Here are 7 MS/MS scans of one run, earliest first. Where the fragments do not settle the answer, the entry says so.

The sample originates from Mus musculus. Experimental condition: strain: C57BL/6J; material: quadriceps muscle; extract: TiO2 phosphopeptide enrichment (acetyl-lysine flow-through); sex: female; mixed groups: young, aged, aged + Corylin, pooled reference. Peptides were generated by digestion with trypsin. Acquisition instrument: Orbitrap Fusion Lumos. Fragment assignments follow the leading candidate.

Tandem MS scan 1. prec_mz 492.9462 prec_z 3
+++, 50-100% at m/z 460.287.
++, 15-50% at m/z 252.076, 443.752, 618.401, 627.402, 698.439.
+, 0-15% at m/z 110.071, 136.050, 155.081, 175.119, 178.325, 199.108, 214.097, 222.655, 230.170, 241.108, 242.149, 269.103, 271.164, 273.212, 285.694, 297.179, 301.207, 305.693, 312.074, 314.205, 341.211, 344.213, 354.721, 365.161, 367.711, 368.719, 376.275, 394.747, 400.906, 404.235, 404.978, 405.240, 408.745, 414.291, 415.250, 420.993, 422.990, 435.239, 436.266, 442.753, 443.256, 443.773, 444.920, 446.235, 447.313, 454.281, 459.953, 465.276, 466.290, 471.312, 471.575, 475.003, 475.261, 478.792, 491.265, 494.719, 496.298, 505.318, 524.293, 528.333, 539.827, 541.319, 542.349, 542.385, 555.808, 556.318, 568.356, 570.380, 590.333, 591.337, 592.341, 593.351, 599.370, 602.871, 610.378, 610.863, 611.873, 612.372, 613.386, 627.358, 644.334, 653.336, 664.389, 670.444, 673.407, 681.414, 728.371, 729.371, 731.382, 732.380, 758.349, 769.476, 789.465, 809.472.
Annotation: y1 at 175.119; y3^2 at 222.655; b1 at 301.207; b2 at 414.291; b3 at 471.312; b4 at 570.380; b5 at 627.402; b6 at 698.439; b7 at 769.476; y5-H3PO4 at 610.378; y5-H3PO4^2 at 305.693; y6-H3PO4 at 681.414; y6-H3PO4^2 at 341.211; y8-H3PO4 at 809.472; y8-H3PO4^2 at 405.240; y11-H3PO4^2 at 539.827; b11-H3PO4^2 at 602.871; a1 at 273.212; a4 at 542.385; a6 at 670.444; parent-H3PO4^3 at 460.287; whole tag at 230.170
Candidate sequences:
#1 [TMT6plex]-ALGVGAAPS[Phospho]LRR | secure
Precursor error: -0.6 ppm
Taxon: Mus musculus
Residues the ladder does not order: P8-S9, L10-R11

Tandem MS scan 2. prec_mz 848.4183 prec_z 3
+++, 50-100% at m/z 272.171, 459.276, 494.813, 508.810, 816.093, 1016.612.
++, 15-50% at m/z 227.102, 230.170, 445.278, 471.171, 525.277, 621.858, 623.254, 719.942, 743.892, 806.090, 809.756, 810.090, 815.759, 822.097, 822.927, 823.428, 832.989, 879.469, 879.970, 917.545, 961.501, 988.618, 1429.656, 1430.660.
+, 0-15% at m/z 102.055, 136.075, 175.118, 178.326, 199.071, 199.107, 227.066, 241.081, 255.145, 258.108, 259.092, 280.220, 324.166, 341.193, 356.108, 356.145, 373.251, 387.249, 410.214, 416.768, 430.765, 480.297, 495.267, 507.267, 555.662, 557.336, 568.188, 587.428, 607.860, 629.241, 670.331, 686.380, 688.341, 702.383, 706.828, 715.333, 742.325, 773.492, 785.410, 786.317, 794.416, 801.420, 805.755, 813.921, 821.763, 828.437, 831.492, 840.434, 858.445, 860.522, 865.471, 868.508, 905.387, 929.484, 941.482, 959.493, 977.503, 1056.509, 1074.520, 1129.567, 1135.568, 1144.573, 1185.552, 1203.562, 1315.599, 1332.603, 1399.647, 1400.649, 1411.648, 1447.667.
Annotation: y1 at 175.118; y2 at 272.171; y5 at 623.254; y6 at 786.317; b1 at 587.428; b3 at 773.492; b3^2 at 387.249; b4 at 860.522; b4^2 at 430.765; b5 at 917.545; b5^2 at 459.276; b6 at 1016.612; b6^2 at 508.810; b7^2 at 557.336; b8^2 at 621.858; b9^2 at 686.380; b10^2 at 743.892; b11^2 at 794.416; b12^2 at 822.927; b13^2 at 879.469; y2-NH3 at 255.145; y3-H3PO4 at 341.193; y5-H3PO4 at 525.277; y6-H3PO4 at 688.341; y7-H3PO4 at 801.420; y8-H3PO4 at 858.445; y9-H3PO4 at 959.493; y10-H3PO4 at 1074.520; y11-H3PO4 at 1203.562; y12-H3PO4 at 1332.603; y13-H3PO4 at 1429.656; y13-H3PO4^2 at 715.333; b11-H2O^2 at 785.410; b12-H2O^2 at 813.921; a6 at 988.618; parent-H3PO4^3 at 815.759; internal PE-CO at 199.107; internal PE at 227.102; internal EE-H2O at 241.081; internal EE at 259.092; internal PEE at 356.145; internal PEED at 471.171; internal PEEDTG at 629.241; immonium E at 102.055; immonium Y at 136.075; whole tag at 230.170; b12^2 isotope at 823.428; b13^2 isotope at 879.970; y13-H3PO4 isotope at 1430.660
Candidate sequences:
#1 [TMT6plex]-K[TMT6plex]GESGVPEEDTGLYPSS[Phospho]PR | secure
Precursor error: -1.1 ppm
Taxon: Mus musculus
Residues the ladder does not order: G2-E3, P15-S17

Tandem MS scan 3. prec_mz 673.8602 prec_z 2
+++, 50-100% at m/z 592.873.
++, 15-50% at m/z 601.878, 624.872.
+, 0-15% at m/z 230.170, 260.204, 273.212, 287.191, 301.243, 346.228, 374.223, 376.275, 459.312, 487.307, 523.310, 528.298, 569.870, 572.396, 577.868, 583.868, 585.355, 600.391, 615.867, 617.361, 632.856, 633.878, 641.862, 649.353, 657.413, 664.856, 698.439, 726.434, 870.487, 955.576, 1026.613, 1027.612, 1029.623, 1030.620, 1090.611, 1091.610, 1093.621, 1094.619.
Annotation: y1 at 376.275; y2 at 523.310; b1 at 287.191; b2 at 374.223; b3 at 487.307; b4 at 600.391; b5 at 657.413; y4-H3PO4 at 649.353; b6-H3PO4 at 726.434; a2 at 346.228; a3 at 459.312; a4 at 572.396; parent-H3PO4^2 at 624.872; parent-CH4SO^2 at 641.862; parent-H2O^2 at 664.856; whole tag at 230.170
Candidate sequences:
#1 [TMT6plex]-GSLLGS[Phospho]M[Oxidation]K[TMT6plex] | secure
Precursor error: -1.8 ppm
Taxon: Mus musculus
Residues the ladder does not order: none

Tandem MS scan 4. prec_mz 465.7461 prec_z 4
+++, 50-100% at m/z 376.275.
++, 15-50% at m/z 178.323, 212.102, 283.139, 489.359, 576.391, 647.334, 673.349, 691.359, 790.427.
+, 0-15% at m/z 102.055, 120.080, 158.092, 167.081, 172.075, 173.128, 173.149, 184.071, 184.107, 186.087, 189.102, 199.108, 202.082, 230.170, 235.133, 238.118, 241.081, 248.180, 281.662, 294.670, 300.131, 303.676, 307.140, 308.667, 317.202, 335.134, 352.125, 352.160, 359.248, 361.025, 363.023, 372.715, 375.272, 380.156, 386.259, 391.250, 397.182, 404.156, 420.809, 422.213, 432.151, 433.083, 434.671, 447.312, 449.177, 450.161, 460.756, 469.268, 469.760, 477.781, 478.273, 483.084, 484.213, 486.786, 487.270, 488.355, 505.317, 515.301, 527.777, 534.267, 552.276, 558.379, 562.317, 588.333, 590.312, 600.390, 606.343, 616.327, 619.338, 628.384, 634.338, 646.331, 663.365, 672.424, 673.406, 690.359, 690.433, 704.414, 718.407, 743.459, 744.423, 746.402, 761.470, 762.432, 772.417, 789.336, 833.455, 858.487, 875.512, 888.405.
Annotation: y1 at 376.275; y2 at 489.359; y3 at 576.391; y4 at 690.433; y5 at 761.470; y6 at 875.512; y7^2 at 486.786; b1 at 317.202; b5 at 789.336; b6 at 888.405; y1-NH3 at 359.248; y3-H2O at 558.379; y4-H2O at 672.424; y4-NH3 at 673.406; y5-H2O at 743.459; y6-NH3 at 858.487; y7-H2O^2 at 477.781; y7-NH3^2 at 478.273; b3-H3PO4 at 487.270; b4-H3PO4 at 634.338; b5-H3PO4 at 691.359; b6-H3PO4 at 790.427; internal NA-CO at 158.092; internal NS-H2O at 184.071; internal PN-CO at 184.107; internal NA at 186.087; internal NS at 202.082; internal PN at 212.102; internal PNA at 283.139; internal NAN at 300.131; internal PNAN at 397.182; internal PNANS at 484.213; immonium F at 120.080; whole tag at 230.170
Candidate sequences:
#1 [TMT6plex]-STS[Phospho]FGVPNANSIK[TMT6plex] | uncertain
#2 [TMT6plex]-ST[Phospho]SFGVPNANSIK[TMT6plex] | uncertain
Taxon: Mus musculus

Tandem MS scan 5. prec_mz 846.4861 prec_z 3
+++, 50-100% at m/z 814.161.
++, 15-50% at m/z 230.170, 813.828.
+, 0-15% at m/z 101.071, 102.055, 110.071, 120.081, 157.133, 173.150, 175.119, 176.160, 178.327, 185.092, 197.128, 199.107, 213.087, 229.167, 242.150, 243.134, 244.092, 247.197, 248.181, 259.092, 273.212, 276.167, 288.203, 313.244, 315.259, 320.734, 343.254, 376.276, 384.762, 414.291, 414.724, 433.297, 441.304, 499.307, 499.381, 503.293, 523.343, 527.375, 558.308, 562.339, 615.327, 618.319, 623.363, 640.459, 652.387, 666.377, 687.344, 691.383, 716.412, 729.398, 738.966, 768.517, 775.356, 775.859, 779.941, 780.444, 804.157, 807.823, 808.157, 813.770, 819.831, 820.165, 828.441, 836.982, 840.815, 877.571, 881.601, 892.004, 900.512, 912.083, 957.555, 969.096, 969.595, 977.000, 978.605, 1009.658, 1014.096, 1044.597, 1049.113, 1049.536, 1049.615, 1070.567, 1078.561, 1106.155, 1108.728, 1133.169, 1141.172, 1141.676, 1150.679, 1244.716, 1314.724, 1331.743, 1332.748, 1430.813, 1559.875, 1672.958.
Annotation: y1 at 175.119; y2 at 276.167; y4 at 503.293; y5 at 618.319; b1 at 343.254; b2 at 414.291; b3 at 527.375; b4 at 640.459; b5 at 768.517; b6 at 881.601; b7 at 1009.658; b8 at 1108.728; y6-H3PO4 at 687.344; y7-H3PO4 at 1044.597; y9-H3PO4 at 1244.716; y10-H3PO4 at 1331.743; y10-H3PO4^2 at 666.377; y11-H3PO4 at 1430.813; y12-H3PO4^2 at 779.941; y14-H3PO4^2 at 900.512; y17-H3PO4^2 at 1049.113; b14-H3PO4^2 at 969.096; a1 at 315.259; a3 at 499.381; parent-H3PO4^3 at 813.828; parent-NH3^3 at 840.815; immonium Q at 101.071; whole tag at 230.170; y10-H3PO4 isotope at 1332.748
Candidate sequences:
#1 [TMT6plex]-LALIQLQVSSIK[TMT6plex]S[Phospho]DNLTR | probable
#2 [TMT6plex]-LALIQLQVSS[Phospho]IK[TMT6plex]SDNLTR | outside chance
Precursor error: -1.2 ppm
Taxon: Mus musculus
Residues the ladder does not order: S9-S13, N15-L16

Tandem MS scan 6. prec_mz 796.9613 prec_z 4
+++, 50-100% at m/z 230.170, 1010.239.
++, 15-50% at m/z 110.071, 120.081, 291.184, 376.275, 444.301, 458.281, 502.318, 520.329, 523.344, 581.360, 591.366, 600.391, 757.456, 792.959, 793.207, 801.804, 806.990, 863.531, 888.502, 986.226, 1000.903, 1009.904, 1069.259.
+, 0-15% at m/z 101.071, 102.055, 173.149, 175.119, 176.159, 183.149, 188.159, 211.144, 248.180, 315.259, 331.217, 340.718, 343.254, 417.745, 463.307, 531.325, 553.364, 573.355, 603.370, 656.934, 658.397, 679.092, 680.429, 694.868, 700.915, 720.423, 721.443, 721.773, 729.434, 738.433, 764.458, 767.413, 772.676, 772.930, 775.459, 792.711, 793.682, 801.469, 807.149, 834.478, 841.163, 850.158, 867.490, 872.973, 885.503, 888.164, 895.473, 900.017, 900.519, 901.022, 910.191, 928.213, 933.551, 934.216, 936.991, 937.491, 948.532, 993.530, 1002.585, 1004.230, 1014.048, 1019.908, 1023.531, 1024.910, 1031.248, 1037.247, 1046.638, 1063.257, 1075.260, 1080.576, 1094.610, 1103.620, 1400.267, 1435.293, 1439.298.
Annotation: y1 at 376.275; y2 at 523.344; y4 at 767.413; y5 at 895.473; y6 at 1023.531; y11^2 at 936.991; y12^2 at 993.530; b1 at 343.254; b2 at 458.281; b4 at 658.397; b5 at 729.434; b7^2 at 600.391; b8^2 at 656.934; b17^3 at 888.164; a1 at 315.259; parent-NH3^4 at 792.711; immonium Q at 101.071; immonium E at 102.055; immonium F at 120.081; whole tag at 230.170; parent-NH3^4 isotope at 792.959; parent-NH3^4 2nd isotope at 793.207; y11^2 isotope at 937.491
Candidate sequences:
#1 [TMT6plex]-IDLSAIK[TMT6plex]IEFSK[TMT6plex]EQQEDFK[TMT6plex] | secure
Precursor error: -1.3 ppm
Taxon: Mus musculus
Residues the ladder does not order: L3-S4, I6-K7, E9-E13, E16-D17

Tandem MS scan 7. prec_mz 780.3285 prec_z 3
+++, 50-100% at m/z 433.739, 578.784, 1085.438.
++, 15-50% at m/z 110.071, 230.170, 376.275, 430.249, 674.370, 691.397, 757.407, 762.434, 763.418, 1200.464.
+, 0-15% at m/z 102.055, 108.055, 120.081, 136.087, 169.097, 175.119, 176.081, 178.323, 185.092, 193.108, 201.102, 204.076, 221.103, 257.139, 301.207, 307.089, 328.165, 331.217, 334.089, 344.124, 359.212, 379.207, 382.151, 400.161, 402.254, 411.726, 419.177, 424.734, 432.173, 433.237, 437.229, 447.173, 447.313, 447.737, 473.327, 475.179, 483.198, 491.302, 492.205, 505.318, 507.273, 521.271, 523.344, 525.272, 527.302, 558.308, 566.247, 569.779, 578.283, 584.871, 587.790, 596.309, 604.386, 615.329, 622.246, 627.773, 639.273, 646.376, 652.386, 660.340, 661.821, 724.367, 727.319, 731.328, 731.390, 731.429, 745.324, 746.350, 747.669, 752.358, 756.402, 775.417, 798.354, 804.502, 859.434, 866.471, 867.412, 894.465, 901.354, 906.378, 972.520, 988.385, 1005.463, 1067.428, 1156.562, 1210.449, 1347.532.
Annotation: y1 at 175.119; y4 at 492.205; y5 at 639.273; y6 at 752.358; y7 at 901.354; y8 at 988.385; y9 at 1085.438; y10 at 1200.464; y11 at 1347.532; b1 at 359.212; b2 at 430.249; b3 at 527.302; b4 at 674.370; b8^2 at 627.773; y2-NH3 at 307.089; y4-NH3 at 475.179; y5-NH3 at 622.246; y9-H2O at 1067.428; y15-H3PO4^2 at 906.378; b5-H3PO4 at 757.407; b6-H3PO4 at 894.465; b6-H3PO4^2 at 447.737; b7-H3PO4^2 at 521.271; b8-H3PO4 at 1156.562; b8-H3PO4^2 at 578.784; b11-H3PO4^2 at 745.324; a1 at 331.217; a2 at 402.254; a4 at 646.376; parent-H3PO4^3 at 747.669; internal AP at 169.097; internal PS at 185.092; internal PSC[Methylthio] at 334.089; internal HFD at 400.161; internal PSC[Methylthio]L at 447.173; immonium E at 102.055; immonium H at 110.071; immonium F at 120.081; whole tag at 230.170
Candidate sequences:
#1 [TMT6plex]-EAPFT[Phospho]HFDPSC[Methylthio]LFPAC[Methylthio]R | secure
Precursor error: -0.5 ppm
Taxon: Mus musculus
Residues the ladder does not order: T5-H6, P14-C16